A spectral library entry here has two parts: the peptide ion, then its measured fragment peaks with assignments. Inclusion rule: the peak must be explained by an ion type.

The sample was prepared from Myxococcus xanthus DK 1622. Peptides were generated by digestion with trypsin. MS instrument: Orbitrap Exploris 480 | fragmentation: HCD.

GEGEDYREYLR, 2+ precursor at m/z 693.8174
271.176	3	y2-NH3
288.202	3	y2
450.240	100	y6²⁺
451.265	11	y3
499.243	2	y7-NH3²⁺
507.754	14	y7²⁺
580.309	7	y4
592.271	4	y9-NH3²⁺
600.786	50	y9²⁺
684.811	9	precursor-H2O²⁺
685.307	20	precursor-NH3²⁺
719.383	5	y5-NH3
807.333	2	b7
882.445	4	y6-NH3
908.372	2	a8
936.366	7	b8
997.474	8	y7-NH3
1099.435	6	b9
1183.541	10	y9-NH3
1184.525	11	a10
1212.520	16	b10
Probability: 99%

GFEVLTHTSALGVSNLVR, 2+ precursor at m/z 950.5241
334.140	49	b3
405.214	8	a4
433.209	39	b4
518.301	9	a5
546.289	15	b5
588.346	19	y5
618.351	11	y12-H2O²⁺
627.352	36	y12²⁺
629.330	7	b6-H2O
647.344	18	b6
668.877	11	y13-H2O²⁺
677.873	24	y13²⁺
687.421	8	y6
725.420	7	y14-H2O²⁺
734.414	23	y14²⁺
744.431	52	y7
766.393	18	b7-H2O
783.957	20	y15²⁺
784.414	24	b7
848.477	17	y16²⁺
857.524	23	y8
885.446	35	b8
928.554	24	y9
941.512	100	precursor-H2O²⁺
972.483	7	b9
1015.588	63	y10
1025.512	9	b10-H2O
1043.509	15	b10
1116.637	83	y11
1156.600	19	b11
1253.696	84	y12
1312.693	13	b13
1354.744	81	y13
1467.830	33	y14
1725.938	9	b17
Probability: 90%